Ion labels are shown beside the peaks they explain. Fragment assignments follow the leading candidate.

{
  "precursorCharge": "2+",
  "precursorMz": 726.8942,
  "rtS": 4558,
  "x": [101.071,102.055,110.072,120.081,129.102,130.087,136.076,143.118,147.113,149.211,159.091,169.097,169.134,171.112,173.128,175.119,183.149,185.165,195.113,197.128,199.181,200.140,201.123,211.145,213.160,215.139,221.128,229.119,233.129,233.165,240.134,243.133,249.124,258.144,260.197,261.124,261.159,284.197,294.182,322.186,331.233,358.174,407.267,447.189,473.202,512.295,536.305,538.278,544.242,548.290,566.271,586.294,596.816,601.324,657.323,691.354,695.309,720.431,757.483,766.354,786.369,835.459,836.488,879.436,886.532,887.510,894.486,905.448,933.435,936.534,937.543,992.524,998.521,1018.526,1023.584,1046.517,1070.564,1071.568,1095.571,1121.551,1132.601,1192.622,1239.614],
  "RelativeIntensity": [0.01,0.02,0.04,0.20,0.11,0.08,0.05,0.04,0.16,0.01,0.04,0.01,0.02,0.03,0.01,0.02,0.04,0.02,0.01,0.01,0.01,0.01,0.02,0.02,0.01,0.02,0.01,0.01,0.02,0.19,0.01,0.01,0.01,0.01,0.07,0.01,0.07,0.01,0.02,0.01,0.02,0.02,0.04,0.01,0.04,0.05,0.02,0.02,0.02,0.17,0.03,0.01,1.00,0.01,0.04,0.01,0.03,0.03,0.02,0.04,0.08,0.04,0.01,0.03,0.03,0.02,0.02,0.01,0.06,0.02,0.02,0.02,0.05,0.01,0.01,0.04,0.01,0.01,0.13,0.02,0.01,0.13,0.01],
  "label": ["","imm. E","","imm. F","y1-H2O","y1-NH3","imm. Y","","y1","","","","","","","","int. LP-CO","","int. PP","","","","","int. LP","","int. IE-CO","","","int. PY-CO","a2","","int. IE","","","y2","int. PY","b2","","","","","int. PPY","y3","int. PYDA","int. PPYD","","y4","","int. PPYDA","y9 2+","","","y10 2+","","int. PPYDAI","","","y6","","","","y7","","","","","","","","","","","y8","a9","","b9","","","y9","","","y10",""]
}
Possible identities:
#1 FLPPYDAIEFLK (99%)
Modifications: none | Calculated monoisotopic mass: 1451.7701 Da | Error: +2.6 ppm | Share of listed intensity explained: 73% | Bonds covered: 9 of 11 | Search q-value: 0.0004 | Source protein: Luciferin 4-monooxygenase (PSYICH_LOCUS6318, A0A9P0GC16) | Taxon: Psylliodes chrysocephalus | Neutral mass: 1451.774 Da | Residues the ladder does not order: F1-L2, A7-I8

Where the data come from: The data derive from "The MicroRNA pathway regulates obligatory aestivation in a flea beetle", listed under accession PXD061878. The sample was obtained from Psylliodes chrysocephalus. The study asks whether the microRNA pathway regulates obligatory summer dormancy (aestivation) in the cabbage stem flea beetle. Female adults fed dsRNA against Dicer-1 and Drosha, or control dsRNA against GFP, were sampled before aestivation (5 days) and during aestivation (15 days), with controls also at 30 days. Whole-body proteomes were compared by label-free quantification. Sample conditions: material: whole body, adult females (pool of 4). Digested with trypsin. Which instrument and fragmentation? Q Exactive and HCD.